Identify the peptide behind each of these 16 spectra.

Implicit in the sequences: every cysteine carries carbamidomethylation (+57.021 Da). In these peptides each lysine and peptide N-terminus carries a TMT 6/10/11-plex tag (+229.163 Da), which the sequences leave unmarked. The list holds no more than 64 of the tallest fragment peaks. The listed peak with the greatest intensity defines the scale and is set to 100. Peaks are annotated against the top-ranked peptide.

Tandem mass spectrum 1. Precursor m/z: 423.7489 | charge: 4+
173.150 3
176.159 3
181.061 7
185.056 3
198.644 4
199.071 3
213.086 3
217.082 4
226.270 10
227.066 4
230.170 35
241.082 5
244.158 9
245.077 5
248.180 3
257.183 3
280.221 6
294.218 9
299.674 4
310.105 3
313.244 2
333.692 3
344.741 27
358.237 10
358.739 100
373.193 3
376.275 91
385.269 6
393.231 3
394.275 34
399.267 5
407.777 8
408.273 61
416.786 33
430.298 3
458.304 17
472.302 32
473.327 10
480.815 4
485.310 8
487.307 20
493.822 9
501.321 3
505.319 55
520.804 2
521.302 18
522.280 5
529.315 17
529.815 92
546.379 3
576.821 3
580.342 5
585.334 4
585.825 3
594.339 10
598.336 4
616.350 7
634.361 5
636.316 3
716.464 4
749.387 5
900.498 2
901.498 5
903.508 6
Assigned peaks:
376.275: y1
505.319: y2
634.361: y3
749.387: y4
294.218: b1^2+
716.464: b2
358.739: b2^2+
408.273: b3^2+
472.302: b4^2+
529.815: b5^2+
594.339: b6^2+
487.307: y2-H2O
244.158: y2-H2O^2+
616.350: y3-H2O
399.267: b3-H2O^2+
521.302: b5-NH3^2+
585.334: b6-H2O^2+
585.825: b6-NH3^2+
217.082: internal DE-CO
227.066: internal DE-H2O
245.077: internal DE
230.170: intact tag
Rank 1: KEVQDEEK (0.99)
Theoretical neutral mass: 1690.9710 Da; Error: -2.7 ppm; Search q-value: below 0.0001; Precursor neutral mass: 1690.966 Da

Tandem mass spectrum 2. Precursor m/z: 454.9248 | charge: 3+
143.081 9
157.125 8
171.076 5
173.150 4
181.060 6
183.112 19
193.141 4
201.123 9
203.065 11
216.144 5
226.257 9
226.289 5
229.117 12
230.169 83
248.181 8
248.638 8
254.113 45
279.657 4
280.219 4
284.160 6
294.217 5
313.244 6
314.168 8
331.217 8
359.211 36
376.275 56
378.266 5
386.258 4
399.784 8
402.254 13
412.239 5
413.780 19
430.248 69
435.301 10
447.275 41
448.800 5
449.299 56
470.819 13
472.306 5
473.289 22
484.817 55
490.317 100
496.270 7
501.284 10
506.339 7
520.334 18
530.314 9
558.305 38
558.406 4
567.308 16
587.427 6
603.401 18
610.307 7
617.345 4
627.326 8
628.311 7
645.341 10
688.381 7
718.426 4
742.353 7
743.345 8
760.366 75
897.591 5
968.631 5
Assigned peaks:
376.275: y1
490.317: y2
603.401: y3
718.426: y4
359.211: b1
430.248: b2
558.305: b3
645.341: b4
760.366: b5
472.306: y2-H2O
473.289: y2-NH3
412.239: b2-H2O
627.326: b4-H2O
628.311: b4-NH3
742.353: b5-H2O
743.345: b5-NH3
331.217: a1
402.254: a2
530.314: a3
617.345: a4
201.123: internal DL-CO
203.065: internal SD
229.117: internal DL
230.169: intact tag
Rank 1: EAQSDLNK (0.99)
Theoretical neutral mass: 1361.7556 Da; Error: -2.2 ppm; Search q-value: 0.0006; Precursor neutral mass: 1361.753 Da

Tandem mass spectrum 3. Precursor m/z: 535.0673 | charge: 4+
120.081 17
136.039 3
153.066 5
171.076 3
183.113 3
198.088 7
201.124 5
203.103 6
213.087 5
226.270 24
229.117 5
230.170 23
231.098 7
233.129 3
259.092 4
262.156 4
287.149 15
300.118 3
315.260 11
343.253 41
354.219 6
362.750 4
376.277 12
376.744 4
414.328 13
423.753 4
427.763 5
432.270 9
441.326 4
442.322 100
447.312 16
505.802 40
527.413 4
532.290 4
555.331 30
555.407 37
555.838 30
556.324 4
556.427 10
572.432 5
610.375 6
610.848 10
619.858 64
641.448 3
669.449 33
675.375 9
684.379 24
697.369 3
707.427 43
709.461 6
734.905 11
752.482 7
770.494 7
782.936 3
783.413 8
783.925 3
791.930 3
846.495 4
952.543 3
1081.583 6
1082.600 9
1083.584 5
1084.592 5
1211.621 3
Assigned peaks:
376.277: y1
447.312: y2
610.375: y3
707.427: y4
354.219: y4^2+
432.270: y5^2+
505.802: y6^2+
555.331: y7^2+
619.858: y8^2+
684.379: y9^2+
734.905: y10^2+
791.930: y11^2+
343.253: b1
442.322: b2
555.407: b3
669.449: b4
770.494: b5
846.495: y5-NH3
423.753: y5-NH3^2+
610.848: y8-H2O^2+
675.375: y9-H2O^2+
783.413: y11-NH3^2+
752.482: b5-H2O
315.260: a1
414.328: a2
527.413: a3
201.124: internal EV-CO
203.103: internal TE-CO
213.087: internal TE-H2O
229.117: internal EV
231.098: internal TE
259.092: internal EE
532.290: internal EVFR
120.081: imm F
230.170: intact tag
555.838: y7^2+ isotope
Rank 1: LVINTEEVFRPYAK (0.99)
Theoretical neutral mass: 2136.2349 Da; Error: +2.4 ppm; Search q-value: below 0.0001; Precursor neutral mass: 2136.240 Da

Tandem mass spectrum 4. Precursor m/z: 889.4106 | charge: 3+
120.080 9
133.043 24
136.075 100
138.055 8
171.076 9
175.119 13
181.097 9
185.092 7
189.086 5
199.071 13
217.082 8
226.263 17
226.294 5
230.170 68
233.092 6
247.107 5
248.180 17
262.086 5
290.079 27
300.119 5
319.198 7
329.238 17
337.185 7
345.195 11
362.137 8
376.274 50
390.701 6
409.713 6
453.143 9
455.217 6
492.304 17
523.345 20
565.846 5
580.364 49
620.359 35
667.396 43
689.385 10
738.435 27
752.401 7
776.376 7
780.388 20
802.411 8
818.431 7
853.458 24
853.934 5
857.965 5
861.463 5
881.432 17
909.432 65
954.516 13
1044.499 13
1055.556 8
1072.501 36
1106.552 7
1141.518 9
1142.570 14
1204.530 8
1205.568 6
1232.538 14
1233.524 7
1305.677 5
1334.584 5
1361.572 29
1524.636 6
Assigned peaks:
376.274: y1
523.345: y2
580.364: y3
667.396: y4
738.435: y5
853.458: y6
954.516: y7
1055.556: y8
329.238: b1
492.304: b2
620.359: b3
780.388: b4
909.432: b5
1072.501: b6
1232.538: b7
1361.572: b8
1524.636: b9
752.401: a4
881.432: a5
1044.499: a6
1204.530: a7
171.076: internal ST-H2O
189.086: internal ST
199.071: internal TD-H2O
217.082: internal TD
262.086: internal CE-CO
290.079: internal CE
453.143: internal CEY
120.080: imm F
133.043: imm C(cam)
136.075: imm Y
230.170: intact tag
Rank 1: VYQCEYCEYSTTDASGFK (0.99)
Theoretical neutral mass: 2665.2082 Da; Error: +0.7 ppm; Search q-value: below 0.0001; Precursor neutral mass: 2665.210 Da

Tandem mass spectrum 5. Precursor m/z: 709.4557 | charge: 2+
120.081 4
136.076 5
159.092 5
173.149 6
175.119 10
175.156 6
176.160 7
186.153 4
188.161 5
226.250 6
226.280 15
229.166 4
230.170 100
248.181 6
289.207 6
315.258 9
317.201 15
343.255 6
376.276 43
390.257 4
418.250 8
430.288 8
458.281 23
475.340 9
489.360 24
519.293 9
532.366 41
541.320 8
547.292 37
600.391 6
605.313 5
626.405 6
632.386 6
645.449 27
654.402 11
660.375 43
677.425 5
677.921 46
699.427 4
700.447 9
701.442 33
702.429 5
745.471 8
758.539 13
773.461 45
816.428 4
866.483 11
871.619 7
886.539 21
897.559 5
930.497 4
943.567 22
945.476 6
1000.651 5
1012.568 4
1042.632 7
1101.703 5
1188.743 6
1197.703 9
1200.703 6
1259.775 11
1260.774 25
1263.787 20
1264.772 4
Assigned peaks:
376.276: y1
475.340: y2
532.366: y3
645.449: y4
758.539: y5
871.619: y6
1000.651: y7
1101.703: y8
317.201: b1
418.250: b2
547.292: b3
660.375: b4
773.461: b5
886.539: b6
943.567: b7
1042.632: b8
289.207: a1
390.257: a2
519.293: a3
700.447: precursor-H2O^2+
230.170: intact tag
Rank 1: STELLLGVK (0.99)
Theoretical neutral mass: 1416.8958 Da; Error: +0.8 ppm; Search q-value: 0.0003; Precursor neutral mass: 1416.897 Da

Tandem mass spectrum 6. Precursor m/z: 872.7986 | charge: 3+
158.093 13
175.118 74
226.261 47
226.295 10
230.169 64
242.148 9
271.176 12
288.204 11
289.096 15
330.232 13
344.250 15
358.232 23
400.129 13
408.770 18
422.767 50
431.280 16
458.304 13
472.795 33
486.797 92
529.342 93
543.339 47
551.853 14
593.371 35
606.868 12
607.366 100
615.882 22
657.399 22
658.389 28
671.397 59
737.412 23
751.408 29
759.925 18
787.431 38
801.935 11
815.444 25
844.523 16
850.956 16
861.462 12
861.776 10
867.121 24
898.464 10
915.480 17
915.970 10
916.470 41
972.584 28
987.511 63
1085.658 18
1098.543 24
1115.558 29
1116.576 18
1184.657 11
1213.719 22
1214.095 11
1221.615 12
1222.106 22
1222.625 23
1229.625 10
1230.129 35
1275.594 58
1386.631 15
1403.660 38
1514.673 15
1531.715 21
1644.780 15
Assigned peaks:
175.118: y1
288.204: y2
458.304: y4
529.342: y5
658.389: y6
787.431: y7
916.470: y8
987.511: y9
1115.558: y10
1275.594: y11
1403.660: y12
1531.715: y13
1644.780: y14
358.232: b1
844.523: b3
422.767: b3^2+
972.584: b4
486.797: b4^2+
1085.658: b5
543.339: b5^2+
1213.719: b6
607.366: b6^2+
671.397: b7^2+
751.408: b8^2+
815.444: b9^2+
850.956: b10^2+
915.480: b11^2+
1221.615: b17^2+
158.093: y1-NH3
271.176: y2-NH3
898.464: y8-H2O
1098.543: y10-NH3
1386.631: y12-NH3
1514.673: y13-NH3
330.232: a1
867.121: precursor-NH3^3+
242.148: internal QL
289.096: internal QC
230.169: intact tag
1222.106: b17^2+ isotope
Rank 1: QKEQLQQCQAEEEAGLLR (0.99)
Theoretical neutral mass: 2615.3743 Da; Error: -0.1 ppm; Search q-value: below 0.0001; Precursor neutral mass: 2615.374 Da

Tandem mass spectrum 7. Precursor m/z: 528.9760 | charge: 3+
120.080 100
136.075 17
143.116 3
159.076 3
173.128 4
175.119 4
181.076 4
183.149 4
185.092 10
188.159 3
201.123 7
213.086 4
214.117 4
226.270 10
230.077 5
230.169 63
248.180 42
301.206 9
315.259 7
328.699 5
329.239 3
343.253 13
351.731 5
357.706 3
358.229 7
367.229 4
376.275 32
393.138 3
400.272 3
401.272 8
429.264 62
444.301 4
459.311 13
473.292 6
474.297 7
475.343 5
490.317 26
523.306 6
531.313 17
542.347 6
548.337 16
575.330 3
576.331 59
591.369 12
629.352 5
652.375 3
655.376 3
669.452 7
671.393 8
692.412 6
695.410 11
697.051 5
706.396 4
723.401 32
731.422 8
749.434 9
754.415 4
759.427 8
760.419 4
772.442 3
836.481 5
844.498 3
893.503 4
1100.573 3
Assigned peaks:
376.275: y1
490.317: y2
591.369: y3
692.412: y4
749.434: y5
301.206: b1
429.264: b2
576.331: b3
723.401: b4
836.481: b5
893.503: b6
473.292: y2-NH3
731.422: y5-H2O
844.498: y6-H2O
401.272: a2
548.337: a3
695.410: a4
159.076: internal GT
120.080: imm F
230.169: intact tag
Rank 1: AQFFLGTTNK (0.99)
Theoretical neutral mass: 1583.9077 Da; Error: -1.0 ppm; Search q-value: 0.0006; Precursor neutral mass: 1583.906 Da

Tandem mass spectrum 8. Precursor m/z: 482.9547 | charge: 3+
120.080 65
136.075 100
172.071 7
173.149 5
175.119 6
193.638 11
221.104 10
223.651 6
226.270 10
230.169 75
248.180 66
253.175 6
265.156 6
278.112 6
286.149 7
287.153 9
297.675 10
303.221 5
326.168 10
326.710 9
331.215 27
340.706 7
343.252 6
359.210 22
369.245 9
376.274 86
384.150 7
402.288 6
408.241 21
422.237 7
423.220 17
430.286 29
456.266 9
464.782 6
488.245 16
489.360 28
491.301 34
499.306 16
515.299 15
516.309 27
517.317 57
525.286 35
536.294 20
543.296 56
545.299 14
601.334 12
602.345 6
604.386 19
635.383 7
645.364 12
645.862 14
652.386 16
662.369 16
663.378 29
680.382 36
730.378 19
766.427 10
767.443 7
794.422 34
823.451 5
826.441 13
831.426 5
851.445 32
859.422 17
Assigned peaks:
376.274: y1
491.301: y2
604.386: y3
767.443: y4
193.638: b1^2+
340.706: b3^2+
422.237: b4^2+
536.294: b6^2+
516.309: b2-NH3
663.378: b3-NH3
826.441: b4-NH3
120.080: imm F
136.075: imm Y
230.169: intact tag
Rank 1: RFFYLDK (0.98)
Theoretical neutral mass: 1445.8437 Da; Error: -1.0 ppm; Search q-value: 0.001; Precursor neutral mass: 1445.842 Da

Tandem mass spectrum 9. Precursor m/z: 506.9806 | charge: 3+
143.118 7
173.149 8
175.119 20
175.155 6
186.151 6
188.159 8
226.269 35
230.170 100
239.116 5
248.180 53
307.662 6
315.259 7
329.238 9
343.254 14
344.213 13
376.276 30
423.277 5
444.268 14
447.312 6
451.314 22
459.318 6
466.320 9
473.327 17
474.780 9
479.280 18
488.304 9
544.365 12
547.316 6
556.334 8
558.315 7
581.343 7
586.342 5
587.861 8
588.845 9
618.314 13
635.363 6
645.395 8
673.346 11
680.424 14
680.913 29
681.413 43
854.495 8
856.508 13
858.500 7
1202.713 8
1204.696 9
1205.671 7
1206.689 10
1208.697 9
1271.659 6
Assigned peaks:
376.276: y1
447.312: y2
544.365: y3
451.314: y4^2+
588.845: y6^2+
343.254: b1
618.314: b3
479.280: b4-H2O^2+
315.259: a1
230.170: intact tag
Rank 1: ICDKPAK (0.98)
Theoretical neutral mass: 1517.9208 Da; Error: -0.6 ppm; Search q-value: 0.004; Precursor neutral mass: 1517.920 Da

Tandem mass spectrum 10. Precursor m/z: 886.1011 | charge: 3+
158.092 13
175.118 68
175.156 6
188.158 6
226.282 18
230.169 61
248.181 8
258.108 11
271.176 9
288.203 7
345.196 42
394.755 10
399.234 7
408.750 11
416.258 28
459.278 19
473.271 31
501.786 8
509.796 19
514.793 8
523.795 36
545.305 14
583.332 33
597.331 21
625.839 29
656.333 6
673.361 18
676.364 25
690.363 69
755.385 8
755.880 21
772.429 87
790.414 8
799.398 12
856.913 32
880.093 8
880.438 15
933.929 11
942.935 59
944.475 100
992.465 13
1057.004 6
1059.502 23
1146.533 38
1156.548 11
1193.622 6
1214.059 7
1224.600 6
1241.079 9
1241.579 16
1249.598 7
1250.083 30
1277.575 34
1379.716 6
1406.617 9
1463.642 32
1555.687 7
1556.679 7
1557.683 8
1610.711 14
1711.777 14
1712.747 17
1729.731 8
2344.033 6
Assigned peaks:
175.118: y1
288.203: y2
416.258: y3
545.305: y4
673.361: y5
772.429: y6
944.475: y8
1059.502: y9
1146.533: y10
1277.575: y11
1406.617: y12
1463.642: y13
1610.711: y14
1156.548: y18^2+
345.196: b1
408.750: b3^2+
473.271: b4^2+
523.795: b5^2+
597.331: b6^2+
625.839: b7^2+
1379.716: b8
690.363: b8^2+
755.880: b9^2+
799.398: b10^2+
856.913: b11^2+
942.935: b13^2+
992.465: b14^2+
1241.579: b18^2+
158.092: y1-NH3
271.176: y2-NH3
399.234: y3-NH3
656.333: y5-NH3
514.793: b5-H2O^2+
933.929: b13-H2O^2+
880.093: precursor-H2O^3+
258.108: internal QE
230.169: intact tag
Rank 1: DNKETFGEMSDGDVQEQLR (0.99)
Theoretical neutral mass: 2655.2852 Da; Error: -1.4 ppm; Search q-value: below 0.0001; Precursor neutral mass: 2655.281 Da

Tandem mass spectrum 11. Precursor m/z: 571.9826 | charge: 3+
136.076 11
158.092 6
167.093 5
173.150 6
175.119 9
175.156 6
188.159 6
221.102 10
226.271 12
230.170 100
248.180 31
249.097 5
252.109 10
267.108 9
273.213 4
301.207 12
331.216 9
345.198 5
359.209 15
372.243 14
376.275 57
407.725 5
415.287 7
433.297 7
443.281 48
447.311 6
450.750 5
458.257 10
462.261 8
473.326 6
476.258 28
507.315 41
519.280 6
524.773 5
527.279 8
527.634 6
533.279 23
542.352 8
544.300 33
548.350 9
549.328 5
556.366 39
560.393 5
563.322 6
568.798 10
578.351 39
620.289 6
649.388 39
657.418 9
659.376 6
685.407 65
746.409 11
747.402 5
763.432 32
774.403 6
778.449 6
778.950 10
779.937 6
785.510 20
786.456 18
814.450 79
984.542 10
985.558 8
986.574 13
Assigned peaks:
376.275: y1
507.315: y2
578.351: y3
649.388: y4
763.432: y5
450.750: y6^2+
301.207: b1
372.243: b2
443.281: b3
556.366: b4
685.407: b5
814.450: b6
476.258: b7^2+
533.279: b8^2+
568.798: b9^2+
746.409: y5-NH3
273.213: a1
415.287: a3
786.456: a6
249.097: internal EH-H2O
252.109: internal HN
267.108: internal EH
230.170: intact tag
Rank 1: AAALEEHNAAMK (0.99)
Theoretical neutral mass: 1712.9285 Da; Error: -1.5 ppm; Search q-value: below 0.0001; Precursor neutral mass: 1712.926 Da

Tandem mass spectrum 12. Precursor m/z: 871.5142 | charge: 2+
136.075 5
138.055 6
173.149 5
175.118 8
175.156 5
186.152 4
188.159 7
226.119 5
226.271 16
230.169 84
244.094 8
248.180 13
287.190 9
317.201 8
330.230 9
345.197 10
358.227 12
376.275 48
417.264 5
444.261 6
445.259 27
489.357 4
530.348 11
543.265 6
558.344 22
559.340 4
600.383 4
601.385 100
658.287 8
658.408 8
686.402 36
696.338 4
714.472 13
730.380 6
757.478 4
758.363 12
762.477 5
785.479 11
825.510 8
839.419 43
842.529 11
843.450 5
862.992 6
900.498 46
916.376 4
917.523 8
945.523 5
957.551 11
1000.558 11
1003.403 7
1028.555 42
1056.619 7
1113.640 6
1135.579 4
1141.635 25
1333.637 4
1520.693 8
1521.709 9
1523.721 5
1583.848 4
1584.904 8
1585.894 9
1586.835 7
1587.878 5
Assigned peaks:
376.275: y1
601.385: y3
714.472: y4
842.529: y5
957.551: y6
1056.619: y7
287.190: b1
358.227: b2
445.259: b3
558.344: b4
686.402: b5
785.479: b6
900.498: b7
1028.555: b8
1141.635: b9
825.510: y5-NH3
330.230: a2
417.264: a3
530.348: a4
658.408: a5
757.478: a6
1000.558: a8
1113.640: a9
862.992: precursor-NH3^2+
226.119: internal PQ
244.094: internal DQ
230.169: intact tag
Rank 1: GASLQVDQLPQK (0.99)
Theoretical neutral mass: 1741.0140 Da; Error: -0.1 ppm; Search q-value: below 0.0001; Precursor neutral mass: 1741.014 Da

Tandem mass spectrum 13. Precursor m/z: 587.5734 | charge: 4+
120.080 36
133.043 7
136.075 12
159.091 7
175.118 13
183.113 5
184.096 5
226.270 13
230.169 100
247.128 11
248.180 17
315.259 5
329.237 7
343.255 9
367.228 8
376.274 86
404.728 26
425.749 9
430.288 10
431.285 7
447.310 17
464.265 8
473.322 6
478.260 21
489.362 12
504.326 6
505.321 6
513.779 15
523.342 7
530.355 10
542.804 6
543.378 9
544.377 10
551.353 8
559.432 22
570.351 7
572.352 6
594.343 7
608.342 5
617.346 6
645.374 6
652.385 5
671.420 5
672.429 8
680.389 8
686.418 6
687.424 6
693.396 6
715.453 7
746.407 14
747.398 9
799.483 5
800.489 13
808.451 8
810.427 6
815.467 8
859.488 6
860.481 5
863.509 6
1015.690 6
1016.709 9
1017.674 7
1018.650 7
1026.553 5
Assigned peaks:
376.274: y1
447.310: y2
594.343: y3
810.427: y5
367.228: b1
551.353: b3
680.389: b4
808.451: b5
404.728: b5^2+
478.260: b6^2+
1026.553: b7
513.779: b7^2+
430.288: y2-NH3
645.374: y4-CH4SO
120.080: imm F
230.169: intact tag
Rank 1: HLAEQFAVGEIITDM[Oxidation]AK (0.99)
Theoretical neutral mass: 2346.2659 Da; Error: -0.6 ppm; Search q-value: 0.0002; Precursor neutral mass: 2346.264 Da

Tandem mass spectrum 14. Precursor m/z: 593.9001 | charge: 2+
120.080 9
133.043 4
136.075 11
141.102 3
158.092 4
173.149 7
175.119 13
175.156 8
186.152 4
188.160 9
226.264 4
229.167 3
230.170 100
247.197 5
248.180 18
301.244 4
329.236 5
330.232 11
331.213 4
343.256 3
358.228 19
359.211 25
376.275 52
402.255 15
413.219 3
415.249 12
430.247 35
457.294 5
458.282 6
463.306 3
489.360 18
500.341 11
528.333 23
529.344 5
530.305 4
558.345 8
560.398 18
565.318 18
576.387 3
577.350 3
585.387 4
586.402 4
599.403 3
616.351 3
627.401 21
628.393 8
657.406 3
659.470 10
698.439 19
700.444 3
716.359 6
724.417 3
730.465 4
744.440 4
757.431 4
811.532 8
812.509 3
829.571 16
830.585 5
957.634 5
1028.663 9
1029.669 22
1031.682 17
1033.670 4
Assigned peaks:
376.275: y1
489.360: y2
560.398: y3
659.470: y4
829.571: y6
358.228: b1
415.249: b2
528.333: b3
627.401: b4
698.439: b5
500.341: a3
599.403: a4
585.387: precursor-NH3^2+
230.170: intact tag
Rank 1: QGLVAIK (0.99)
Theoretical neutral mass: 1185.7851 Da; Error: +0.5 ppm; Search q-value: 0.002; Precursor neutral mass: 1185.786 Da

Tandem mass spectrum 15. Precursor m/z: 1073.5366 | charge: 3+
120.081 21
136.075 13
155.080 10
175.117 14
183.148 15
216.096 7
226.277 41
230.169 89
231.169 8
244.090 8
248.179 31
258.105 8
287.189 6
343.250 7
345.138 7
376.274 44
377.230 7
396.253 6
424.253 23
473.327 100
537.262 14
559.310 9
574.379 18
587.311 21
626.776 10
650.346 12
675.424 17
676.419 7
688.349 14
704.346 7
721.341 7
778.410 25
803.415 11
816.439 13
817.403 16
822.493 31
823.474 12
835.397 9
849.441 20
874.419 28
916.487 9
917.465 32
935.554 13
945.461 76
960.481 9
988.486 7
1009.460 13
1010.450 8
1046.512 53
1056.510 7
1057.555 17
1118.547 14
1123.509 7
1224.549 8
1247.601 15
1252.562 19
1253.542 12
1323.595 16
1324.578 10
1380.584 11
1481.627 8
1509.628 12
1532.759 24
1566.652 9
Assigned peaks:
376.274: y1
473.327: y2
574.379: y3
675.424: y4
822.493: y5
537.262: b2
650.346: b3
778.410: b4
849.441: b5
1009.460: b6
1123.509: b7
1252.562: b8
1323.595: b9
244.090: internal GEG
258.105: internal EAG
345.138: internal SQE
120.081: imm F
136.075: imm Y
230.169: intact tag
Rank 1: FCIQACNEAGEGPLSQEYIFTTPK (0.99)
Theoretical neutral mass: 3217.5830 Da; Error: +1.6 ppm; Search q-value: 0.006; Precursor neutral mass: 3217.588 Da

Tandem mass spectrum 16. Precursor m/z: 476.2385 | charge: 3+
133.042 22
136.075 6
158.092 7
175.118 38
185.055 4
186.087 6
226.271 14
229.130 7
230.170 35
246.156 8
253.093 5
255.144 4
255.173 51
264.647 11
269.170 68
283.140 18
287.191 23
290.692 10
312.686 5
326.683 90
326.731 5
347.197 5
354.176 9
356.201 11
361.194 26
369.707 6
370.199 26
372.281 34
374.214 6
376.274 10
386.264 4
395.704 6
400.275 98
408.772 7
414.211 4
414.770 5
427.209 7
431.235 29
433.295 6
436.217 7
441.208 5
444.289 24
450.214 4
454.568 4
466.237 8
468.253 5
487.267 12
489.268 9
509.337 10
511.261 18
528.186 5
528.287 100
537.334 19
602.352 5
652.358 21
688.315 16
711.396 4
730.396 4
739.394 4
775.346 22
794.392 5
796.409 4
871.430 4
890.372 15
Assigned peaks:
175.118: y1
246.156: y2
374.214: y3
431.235: y4
528.287: y5
264.647: y5^2+
688.315: y6
775.346: y7
890.372: y8
287.191: b1
400.275: b2
537.334: b3
269.170: b3^2+
652.358: b4
326.683: b4^2+
739.394: b5
370.199: b5^2+
450.214: b6^2+
158.092: y1-NH3
229.130: y2-NH3
356.201: y3-H2O
414.211: y4-NH3
511.261: y5-NH3
361.194: b5-H2O^2+
441.208: b6-H2O^2+
372.281: a2
509.337: a3
711.396: a5
186.087: internal GQ
253.093: internal HD
283.140: internal PGQ
354.176: internal PGQA
133.042: imm C(cam)
230.170: intact tag
Rank 1: GLHDSCPGQAR (0.99)
Theoretical neutral mass: 1425.6986 Da; Error: -3.4 ppm; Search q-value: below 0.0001; Precursor neutral mass: 1425.694 Da

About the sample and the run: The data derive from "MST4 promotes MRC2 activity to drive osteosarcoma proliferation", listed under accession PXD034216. organism=Homo sapiens. Experimental condition: strain: SaOS-2; material: osteosarcoma cells; tmt mix: MST4 overexpression and empty vector control, three replicates each. Proteins were subjected to digestion with trypsin. MS2 spectra: HCD, acquired on Orbitrap Fusion.